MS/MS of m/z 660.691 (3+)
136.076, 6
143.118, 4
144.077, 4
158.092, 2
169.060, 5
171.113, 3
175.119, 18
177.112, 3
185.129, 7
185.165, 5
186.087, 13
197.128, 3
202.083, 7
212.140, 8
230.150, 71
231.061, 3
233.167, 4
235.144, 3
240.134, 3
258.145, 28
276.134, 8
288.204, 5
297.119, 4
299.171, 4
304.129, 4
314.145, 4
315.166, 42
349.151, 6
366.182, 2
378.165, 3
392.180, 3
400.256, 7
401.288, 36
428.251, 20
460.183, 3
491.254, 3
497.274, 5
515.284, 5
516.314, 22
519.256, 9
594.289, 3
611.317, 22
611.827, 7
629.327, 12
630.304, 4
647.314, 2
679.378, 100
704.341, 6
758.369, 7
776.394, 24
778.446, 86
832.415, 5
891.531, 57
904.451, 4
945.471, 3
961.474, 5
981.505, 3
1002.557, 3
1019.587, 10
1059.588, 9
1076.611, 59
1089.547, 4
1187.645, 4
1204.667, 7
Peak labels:
| m/z | ion |
|---|---|
| 175.119 | y1 |
| 288.204 | y2 |
| 401.288 | y3 |
| 516.314 | y4 |
| 679.378 | y5 |
| 778.446 | y6 |
| 891.531 | y7 |
| 1019.587 | y8 |
| 1076.611 | y9 |
| 1204.667 | y10 |
| 258.145 | b2 |
| 315.166 | b3 |
| 428.251 | b4 |
| 515.284 | b5 |
| 629.327 | b6 |
| 776.394 | b7 |
| 904.451 | b8 |
| 961.474 | b9 |
| 158.092 | y1-NH3 |
| 1002.557 | y8-NH3 |
| 1059.588 | y9-NH3 |
| 1187.645 | y10-NH3 |
| 240.134 | b2-H2O |
| 497.274 | b5-H2O |
| 611.317 | b6-H2O |
| 230.150 | a2 |
| 400.256 | a4 |
| 143.118 | int(IG-CO) |
| 171.113 | int(IG) |
| 186.087 | int(QG) |
| 202.083 | int(SN) |
| 276.134 | int(FQ) |
| 299.171 | int(GQL) |
| 314.145 | int(QGQ) |
| 349.151 | int(SNF) |
| 378.165 | int(VYD) |
| 392.180 | int(YDL) |
| 491.254 | int(LVYD) |
| 136.076 | imm. Y |
First choice: [Carbamidomethyl]-SIGISNFQGQLVYDLLR - 75%
Precursor neutral mass: 1979.051 Da

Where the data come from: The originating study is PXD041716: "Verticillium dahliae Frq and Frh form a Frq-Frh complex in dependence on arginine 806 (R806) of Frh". In terms of species, the sample is from Verticillium dahliae JR2. Conditions of this sample: strain: JR2; material: mycelium; medium: simulated xylem medium; time: 2 days; extract: GFP pull-down eluate. Protease: trypsin. MS/MS acquired on Q Exactive HF. These are deconvoluted peaks, so an ion of higher charge, the precursor included, can appear at its 1+ m/z.